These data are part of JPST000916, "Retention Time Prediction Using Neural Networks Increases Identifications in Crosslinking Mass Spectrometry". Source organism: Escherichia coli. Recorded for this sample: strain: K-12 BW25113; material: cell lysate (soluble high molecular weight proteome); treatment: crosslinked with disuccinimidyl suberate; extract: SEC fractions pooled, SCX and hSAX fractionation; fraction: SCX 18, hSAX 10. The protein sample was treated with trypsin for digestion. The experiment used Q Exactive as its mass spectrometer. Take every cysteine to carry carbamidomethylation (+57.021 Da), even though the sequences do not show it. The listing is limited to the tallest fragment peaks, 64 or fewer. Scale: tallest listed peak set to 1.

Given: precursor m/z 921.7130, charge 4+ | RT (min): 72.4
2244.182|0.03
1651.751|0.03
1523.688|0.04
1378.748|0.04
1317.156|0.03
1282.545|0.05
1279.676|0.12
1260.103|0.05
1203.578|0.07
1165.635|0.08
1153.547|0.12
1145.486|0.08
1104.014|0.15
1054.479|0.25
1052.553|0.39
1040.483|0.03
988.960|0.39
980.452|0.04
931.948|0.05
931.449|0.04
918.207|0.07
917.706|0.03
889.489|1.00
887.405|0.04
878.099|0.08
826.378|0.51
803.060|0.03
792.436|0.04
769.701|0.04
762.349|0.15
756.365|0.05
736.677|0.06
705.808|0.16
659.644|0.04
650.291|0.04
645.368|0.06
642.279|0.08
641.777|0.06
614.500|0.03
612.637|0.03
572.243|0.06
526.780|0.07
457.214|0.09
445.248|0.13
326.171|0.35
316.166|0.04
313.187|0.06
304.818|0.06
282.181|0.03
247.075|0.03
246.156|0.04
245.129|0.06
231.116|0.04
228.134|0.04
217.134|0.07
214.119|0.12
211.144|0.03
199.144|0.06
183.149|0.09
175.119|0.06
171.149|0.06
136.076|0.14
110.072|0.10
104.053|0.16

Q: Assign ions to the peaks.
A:
mz,ion
175.12,y_1 +R
246.16,y_2 +A
645.37,y_6
792.44,y_7 +F
889.49,y_8 +P
445.25,y_8++
1052.55,y_9 +Y
526.78,y_9++
1165.64,y_10 +L
1279.68,y_11 +N
1378.75,y_12 +V
457.21,b_4
572.24,b_5 +D
756.37,b_7 +AI
887.41,b_8 +M
1145.49,b_10 +EE
1282.55,b_11 +H
641.78,b_11++
705.81,b_12++ +Q
1523.69,b_13 +I
762.35,b_13++
1651.75,b_14 +Q
826.38,b_14++
931.45,b_16++ +PI
988.96,b_17++ +D
659.64,b_17+++
1054.48,b_18++ +M
1104.01,b_19++ +V
1153.55,b_20++ +V
1260.10,b_22++ +VN
878.10,b_23+++ +L
980.45,b_17-NH3++
171.15,internal VV-CO
183.15,internal PI-CO
199.14,internal VV
211.14,internal PI
214.12,internal VN
217.13,internal PF-CO
228.13,internal NL
231.12,internal MV
245.13,internal PF
247.08,internal DM
313.19,internal VVN
316.17,internal PFA
326.17,internal PID
104.05,M immonium
110.07,H immonium
136.08,Y immonium
642.28,b_11++ isotope
931.95,b_16++ isotope

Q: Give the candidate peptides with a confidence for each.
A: RGQDDAIMEEHQIQPIDMVVVNLYPFAQTVAR, 99%

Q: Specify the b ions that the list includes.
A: b4, b5, b7, b8, b10, b11, b12, b13, b14, b16, b17, b18, b19, b20, b22 and b23.

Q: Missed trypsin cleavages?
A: 1; cleavage was missed after R1.